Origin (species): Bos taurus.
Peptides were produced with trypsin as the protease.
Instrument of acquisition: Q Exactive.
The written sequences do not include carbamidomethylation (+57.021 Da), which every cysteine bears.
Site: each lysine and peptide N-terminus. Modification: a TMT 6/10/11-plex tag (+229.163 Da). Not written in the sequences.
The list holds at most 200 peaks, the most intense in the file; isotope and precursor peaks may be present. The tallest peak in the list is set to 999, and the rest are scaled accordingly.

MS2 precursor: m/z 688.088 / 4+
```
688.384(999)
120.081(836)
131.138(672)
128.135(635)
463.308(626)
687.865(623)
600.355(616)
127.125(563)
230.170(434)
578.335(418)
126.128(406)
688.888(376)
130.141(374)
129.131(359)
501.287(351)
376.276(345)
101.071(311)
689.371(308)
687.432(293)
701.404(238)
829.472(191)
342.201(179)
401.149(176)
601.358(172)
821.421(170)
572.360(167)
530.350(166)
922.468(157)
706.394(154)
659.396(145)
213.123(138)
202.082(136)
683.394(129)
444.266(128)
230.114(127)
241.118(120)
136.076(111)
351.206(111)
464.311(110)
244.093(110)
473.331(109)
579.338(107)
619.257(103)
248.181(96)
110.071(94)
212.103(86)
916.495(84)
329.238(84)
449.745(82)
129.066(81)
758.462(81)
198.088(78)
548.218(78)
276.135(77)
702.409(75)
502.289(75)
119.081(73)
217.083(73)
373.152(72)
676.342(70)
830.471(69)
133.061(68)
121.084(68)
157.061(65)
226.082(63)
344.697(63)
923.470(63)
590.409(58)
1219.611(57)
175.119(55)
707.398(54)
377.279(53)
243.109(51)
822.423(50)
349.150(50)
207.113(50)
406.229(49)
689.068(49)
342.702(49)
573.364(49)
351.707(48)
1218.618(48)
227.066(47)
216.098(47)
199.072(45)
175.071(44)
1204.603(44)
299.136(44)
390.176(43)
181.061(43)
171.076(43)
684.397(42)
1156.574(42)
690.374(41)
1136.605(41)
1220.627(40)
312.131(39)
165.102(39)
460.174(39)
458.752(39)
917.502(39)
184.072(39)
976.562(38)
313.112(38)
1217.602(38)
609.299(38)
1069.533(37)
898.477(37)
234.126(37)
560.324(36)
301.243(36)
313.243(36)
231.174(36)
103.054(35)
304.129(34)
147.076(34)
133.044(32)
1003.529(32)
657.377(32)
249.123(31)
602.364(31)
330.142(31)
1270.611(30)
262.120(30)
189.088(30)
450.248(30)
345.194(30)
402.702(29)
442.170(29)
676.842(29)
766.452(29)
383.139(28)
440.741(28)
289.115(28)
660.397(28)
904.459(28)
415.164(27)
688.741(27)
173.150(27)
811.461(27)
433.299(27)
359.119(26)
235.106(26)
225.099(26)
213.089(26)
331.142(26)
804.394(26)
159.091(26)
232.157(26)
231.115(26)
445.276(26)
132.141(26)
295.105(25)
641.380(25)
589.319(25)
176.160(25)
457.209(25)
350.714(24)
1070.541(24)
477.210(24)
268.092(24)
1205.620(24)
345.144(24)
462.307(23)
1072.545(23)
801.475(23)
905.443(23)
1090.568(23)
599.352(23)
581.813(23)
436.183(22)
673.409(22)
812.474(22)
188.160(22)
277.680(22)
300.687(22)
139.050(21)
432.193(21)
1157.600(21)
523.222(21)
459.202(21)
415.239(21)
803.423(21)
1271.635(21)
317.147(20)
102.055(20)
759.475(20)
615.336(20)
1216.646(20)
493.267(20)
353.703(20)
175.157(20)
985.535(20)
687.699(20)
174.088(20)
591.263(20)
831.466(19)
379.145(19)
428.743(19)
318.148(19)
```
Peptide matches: {"VDGVTQSSSNFQNSFTDQDSK": 0.99}
Chemical formula: C110[13C]8H183N29[15N]2O44
Share of listed intensity explained: 66%
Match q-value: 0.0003
Precursor neutral mass: 2748.323 Da
Assignments:
101.071	Q immonium
120.081	F immonium
121.084	F immonium isotope
126.128	tag reporter
127.125	tag reporter
128.135	tag reporter
129.131	tag reporter
130.141	tag reporter
131.138	tag reporter
132.141	tag reporter isotope
147.076	int(SS-CO)
157.061	int(SS-H2O)
174.088	int(SN-CO)
175.071	int(SS)
184.072	int(SN-H2O)
189.088	int(TD-CO)
198.088	int(QS-H2O)
199.072	int(TD-H2O)
202.082	int(SN)
207.113	int(SF-CO)
212.103	int(TQ-H2O)
216.098	int(QS)
217.083	int(TD)
230.114	int(TQ)
230.170	tag ion
231.115	int(FT-H2O)
231.174	tag ion isotope
232.157	y2++
234.126	int(NF-CO)
235.106	int(SF)
243.109	int(QN)
244.093	int(DQ)
249.123	int(FT)
262.120	int(NF)
276.135	int(FQ)
289.115	int(SSN)
299.136	int(TQS-H2O)
301.243	a1
312.131	int(QNS-H2O)
317.147	int(TQS)
329.238	b1
330.142	int(QNS)
331.142	int(SNF-H2O)
344.697	y4-H2O++
349.150	int(SNF)
353.703	y4++
359.119	int(DQD)
376.276	y1
377.279	y1 isotope
390.176	int(NFQ)
402.702	y5-NH3++
436.183	int(SSNF)
444.266	b2
463.308	y2
464.311	y2 isotope
477.210	int(SNFQ)
501.287	b3
502.289	b3 isotope
560.324	y3-H2O
572.360	a4
573.364	a4 isotope
578.335	y3
579.338	y3 isotope
600.355	b4
601.358	b4 isotope
602.364	b4 2nd isotope
673.409	a5
683.394	b5-H2O
684.397	b5-H2O isotope
688.384	y4-H2O
701.404	b5
702.409	b5 isotope
706.394	y4
707.398	y4 isotope
804.394	y5-NH3
821.421	y5
822.423	y5 isotope
898.477	b7-H2O
904.459	y6-H2O
905.443	y6-NH3
916.495	b7
917.502	b7 isotope
922.468	y6
923.470	y6 isotope
1003.529	b8
1069.533	y7
1070.541	y7 isotope
1072.545	b9-H2O
1090.568	b9
1156.574	y8
1204.603	b10
1270.611	y9